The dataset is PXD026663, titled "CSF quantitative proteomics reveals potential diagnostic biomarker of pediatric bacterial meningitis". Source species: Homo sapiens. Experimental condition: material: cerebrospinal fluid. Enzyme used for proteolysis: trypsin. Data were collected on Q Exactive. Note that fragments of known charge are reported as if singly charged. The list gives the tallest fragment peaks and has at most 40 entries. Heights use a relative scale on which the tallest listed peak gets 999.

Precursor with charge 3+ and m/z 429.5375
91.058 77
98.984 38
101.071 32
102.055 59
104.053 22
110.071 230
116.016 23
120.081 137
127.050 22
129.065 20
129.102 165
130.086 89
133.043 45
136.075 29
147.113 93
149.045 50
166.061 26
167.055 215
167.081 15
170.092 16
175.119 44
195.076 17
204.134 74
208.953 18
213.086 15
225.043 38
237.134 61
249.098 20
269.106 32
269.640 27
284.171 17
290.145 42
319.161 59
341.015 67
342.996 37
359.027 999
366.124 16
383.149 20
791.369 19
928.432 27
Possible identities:
  LNMHMNVQN[Deamidated]GK (0.90)
Chemical formula: C52H87N17O17S2
Share of listed intensity explained: 27%
Bonds covered: 5 of 10
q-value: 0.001
Source protein: Amyloid-beta precursor protein (APP, P05067)
Residues: 41-51
Species: Homo sapiens
Residues the ladder does not order: L1-M3, M5-Q8
Fragment matches: 110.07 -> imm. H; 129.10 -> y1-H2O; 147.11 -> y1; 130.09 -> y1-NH3; 204.13 -> y2; 319.16 -> y3; 101.07 -> imm. Q; 928.43 -> y8; 104.05 -> imm. M; 383.15 -> int. NMH; 791.37 -> y7